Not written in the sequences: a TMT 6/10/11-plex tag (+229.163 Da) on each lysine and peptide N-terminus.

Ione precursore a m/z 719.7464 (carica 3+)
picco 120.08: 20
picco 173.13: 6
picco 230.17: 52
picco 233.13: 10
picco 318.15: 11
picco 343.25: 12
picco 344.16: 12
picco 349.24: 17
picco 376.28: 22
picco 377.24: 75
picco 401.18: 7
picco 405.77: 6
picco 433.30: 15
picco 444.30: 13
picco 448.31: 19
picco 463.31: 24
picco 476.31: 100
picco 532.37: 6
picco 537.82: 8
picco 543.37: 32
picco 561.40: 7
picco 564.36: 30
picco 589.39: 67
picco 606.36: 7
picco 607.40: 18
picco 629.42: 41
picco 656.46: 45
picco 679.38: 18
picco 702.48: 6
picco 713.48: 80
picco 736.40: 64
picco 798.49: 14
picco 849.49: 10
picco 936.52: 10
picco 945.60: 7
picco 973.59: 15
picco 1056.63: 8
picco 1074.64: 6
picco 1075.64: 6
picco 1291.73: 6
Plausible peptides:
1) ITVLGPYTFSIGDTSK [high, 99%]
Modifications: only the fixed ones | Error: +1.8 ppm | Share of listed intensity explained: 52% | Cleavages seen: 14 of 15 | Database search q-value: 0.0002 | Organism: Drosophila melanogaster | Neutral mass: 2156.217 Da | Residues whose order the peaks leave open: P6-Y7
Peak assignments: y1 +K at 376.28; y2 +S at 463.31; y3 +T at 564.36; y4 +D at 679.38; y5 +G at 736.40; y6 +I at 849.49; y7 +S at 936.52; b1 +I at 343.25; b2 +T at 444.30; b3 +V at 543.37; b4 +L at 656.46; b5 +G at 713.48; b7 +PY at 973.59; b8 +T at 1074.64; b8-H2O at 1056.63; a7 at 945.60; int. GPY at 318.15; immonium F at 120.08; cleaved tag at 230.17; b8 M+1 at 1075.64

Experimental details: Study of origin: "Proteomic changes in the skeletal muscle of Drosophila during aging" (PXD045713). Species sampled: Drosophila melanogaster. The sample: run type: fraction series; strain: w1118; material: thorax (skeletal muscle), male; mixed conditions: age 1 week and 8 weeks; fraction: 15. Proteins were cut into peptides with trypsin. Acquired on Orbitrap Fusion with HCD.